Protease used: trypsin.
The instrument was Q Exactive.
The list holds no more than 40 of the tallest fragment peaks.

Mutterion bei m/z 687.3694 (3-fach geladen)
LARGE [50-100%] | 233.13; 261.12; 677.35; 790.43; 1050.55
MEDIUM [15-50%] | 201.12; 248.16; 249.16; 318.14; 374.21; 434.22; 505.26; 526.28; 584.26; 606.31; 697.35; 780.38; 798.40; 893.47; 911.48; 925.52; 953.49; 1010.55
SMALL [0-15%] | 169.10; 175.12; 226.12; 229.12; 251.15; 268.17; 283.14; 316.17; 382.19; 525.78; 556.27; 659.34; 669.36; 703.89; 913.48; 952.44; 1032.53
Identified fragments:
233.13 → int PY-CO
248.16 → y(2)
251.15 → int HL
261.12 → int PY
316.17 → b(3)
374.21 → int PYI
382.19 → int LMH
434.22 → y(4)
505.26 → y(5)
525.78 → y(10)++
556.27 → a(5)
584.26 → b(5)
606.31 → y(6)
659.34 → y(7)-H2O
669.36 → a(6)
677.35 → y(7)
697.35 → b(6)
780.38 → b(7)-H2O
790.43 → y(8)
798.40 → b(7)
893.47 → b(8)-H2O
911.48 → b(8)
953.49 → y(9)
1010.55 → b(9)
1032.53 → y(10)-H2O
1050.55 → y(10)
Possible identities:
* AMLMHLTLVPYIATAGETK, 0.99
Modified residues: none
Error: +0.9 ppm
Bonds covered: 13 of 18
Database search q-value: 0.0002
Residues whose order the peaks leave open: A1-L3, M4-H5, G16-E17, T18-K19